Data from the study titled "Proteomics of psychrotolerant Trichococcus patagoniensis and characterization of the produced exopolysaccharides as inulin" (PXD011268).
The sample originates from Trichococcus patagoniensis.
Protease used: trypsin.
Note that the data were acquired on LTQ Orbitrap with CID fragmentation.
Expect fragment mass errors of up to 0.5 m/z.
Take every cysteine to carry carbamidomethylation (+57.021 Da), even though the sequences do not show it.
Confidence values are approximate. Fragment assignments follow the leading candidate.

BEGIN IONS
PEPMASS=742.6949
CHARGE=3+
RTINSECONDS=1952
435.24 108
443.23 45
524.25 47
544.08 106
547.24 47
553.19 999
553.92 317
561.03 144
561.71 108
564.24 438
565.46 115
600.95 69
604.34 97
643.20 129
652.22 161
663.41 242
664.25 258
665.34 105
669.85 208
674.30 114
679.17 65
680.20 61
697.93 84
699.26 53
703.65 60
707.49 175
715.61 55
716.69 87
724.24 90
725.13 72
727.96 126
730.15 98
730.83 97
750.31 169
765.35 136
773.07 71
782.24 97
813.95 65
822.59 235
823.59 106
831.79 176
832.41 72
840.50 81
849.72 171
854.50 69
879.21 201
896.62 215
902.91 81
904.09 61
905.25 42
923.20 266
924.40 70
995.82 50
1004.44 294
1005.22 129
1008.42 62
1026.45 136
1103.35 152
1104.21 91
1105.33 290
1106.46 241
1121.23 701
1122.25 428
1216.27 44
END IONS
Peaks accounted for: 435.24 -> y3 +IM[Oxidation]R; 564.24 -> y4 +E; 750.31 -> y6 +SV; 879.21 -> y7 +E; 1008.42 -> y8 +E; 1105.33 -> y9 +P; 553.19 -> y9++; 652.22 -> y11++ +PT; 716.69 -> y12++ +E; 1004.44 -> y17++; 679.17 -> b6; 923.20 -> b8 +DE; 1121.23 -> b10 +PT; 561.03 -> b10++; 674.30 -> b12++ +PE; 782.24 -> b14++ +ES; 831.79 -> b15++ +V; 896.62 -> b16++ +E; 1026.45 -> b18++ +IM[Oxidation]; 1103.35 -> b10-H2O; 1104.21 -> b10-H2O isotope; 1106.46 -> y9 isotope; 1122.25 -> b10 isotope
Peptide: FAPIHIDEPTPEESVEIM[Oxidation]R, high
Mods: oxidation on M18 | Precursor error: -2.0 ppm | Matched intensity: 56% | Bonds covered: 12 of 18 | Protein match: ATP-dependent Clp protease ATP-binding subunit ClpC (C8U37_12244, A0A2T5IC84) | Location: 341-359